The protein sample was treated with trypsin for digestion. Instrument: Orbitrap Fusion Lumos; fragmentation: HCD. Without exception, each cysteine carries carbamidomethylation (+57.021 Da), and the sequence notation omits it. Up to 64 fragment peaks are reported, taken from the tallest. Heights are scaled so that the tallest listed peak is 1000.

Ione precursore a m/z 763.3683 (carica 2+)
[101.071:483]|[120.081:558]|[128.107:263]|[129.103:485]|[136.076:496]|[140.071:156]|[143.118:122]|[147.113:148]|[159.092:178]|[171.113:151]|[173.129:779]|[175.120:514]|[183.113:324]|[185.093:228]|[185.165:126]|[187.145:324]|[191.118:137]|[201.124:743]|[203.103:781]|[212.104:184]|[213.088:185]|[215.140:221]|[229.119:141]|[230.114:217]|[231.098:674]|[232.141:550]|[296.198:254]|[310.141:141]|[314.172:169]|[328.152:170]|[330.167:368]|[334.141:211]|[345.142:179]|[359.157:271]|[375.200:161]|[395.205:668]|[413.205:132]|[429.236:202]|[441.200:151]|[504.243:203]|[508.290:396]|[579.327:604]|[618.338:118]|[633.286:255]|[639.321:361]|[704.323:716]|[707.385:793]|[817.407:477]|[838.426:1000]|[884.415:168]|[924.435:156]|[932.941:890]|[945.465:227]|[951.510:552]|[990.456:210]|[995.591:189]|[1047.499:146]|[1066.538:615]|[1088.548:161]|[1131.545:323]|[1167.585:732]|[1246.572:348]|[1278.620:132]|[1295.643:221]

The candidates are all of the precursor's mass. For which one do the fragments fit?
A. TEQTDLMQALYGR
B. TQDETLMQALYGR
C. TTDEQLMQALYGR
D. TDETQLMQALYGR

Best fit: A

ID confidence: secure
Assignments: y7 838.43 | y6 707.39 | a2 203.10 | int(DL-CO) 201.12 | y10 1167.59 | b2 231.10 | y3 395.21 | y9 1066.54 | y5 579.33 | y8 951.51 | y2 232.14 | y1 175.12 | immonium Y 136.08 | immonium Q 101.07 | y4 508.29 | int(TDL) 330.17 | y11-H2O²⁺ 639.32 | b10 1131.55 | b3 359.16 | y11 1295.64 | int(QT) 230.11 | b2-H2O 213.09 | int(QT-H2O) 212.10 | int(QTD) 345.14 | int(DL) 229.12 | y11-NH3 1278.62